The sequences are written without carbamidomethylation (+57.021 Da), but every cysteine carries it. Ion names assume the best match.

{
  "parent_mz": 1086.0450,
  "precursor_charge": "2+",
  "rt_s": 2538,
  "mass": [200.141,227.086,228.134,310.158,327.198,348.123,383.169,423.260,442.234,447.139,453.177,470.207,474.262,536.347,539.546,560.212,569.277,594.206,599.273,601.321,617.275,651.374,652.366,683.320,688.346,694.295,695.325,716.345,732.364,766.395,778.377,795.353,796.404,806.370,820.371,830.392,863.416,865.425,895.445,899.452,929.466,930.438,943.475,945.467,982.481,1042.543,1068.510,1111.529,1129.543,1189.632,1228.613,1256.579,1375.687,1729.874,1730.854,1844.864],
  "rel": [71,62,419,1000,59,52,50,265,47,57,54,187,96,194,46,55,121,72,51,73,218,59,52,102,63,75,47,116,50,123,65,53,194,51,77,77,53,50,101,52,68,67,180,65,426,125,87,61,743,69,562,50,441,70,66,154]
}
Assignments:
ion	m/z
a2	200.141
b2	228.134
b3	327.198
y3	423.260
b4	442.234
SEDD internal	447.139
DK[Biotin] internal	470.207
y4	536.347
VDK[Biotin] internal	569.277
K[Biotin]FV internal	601.321
DK[Biotin]F internal	617.275
y5	651.374
NVDK[Biotin] internal	683.320
y11^2+	688.346
VDK[Biotin]F internal	716.345
y6	766.395
b5	796.404
y12^2+	865.425
y7	895.445
b6	943.475
y8	982.481
b7	1042.543
y9-H2O	1111.529
y9	1129.543
y10	1228.613
y11	1375.687
y12	1729.874
y13	1844.864
Candidate sequences: {"INVDK[Biotin]FVFSEDDILYK": "strong"}
Modifications: biotinylation on K5
Calculated mass: 2170.0656 Da
Error: +4.5 ppm
Backbone bonds with an ion: 12 of 15
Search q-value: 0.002
Precursor neutral mass: 2170.075 Da

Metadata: Recorded for this sample: organism: Plasmodium falciparum; strain: NF54; extract: streptavidin pull-down of biotinylated proteins; method: nanoLC-MS/MS Orbitrap Exploris 480 DDA positive mode. The sample was digested using trypsin. Fragmentation method: HCD.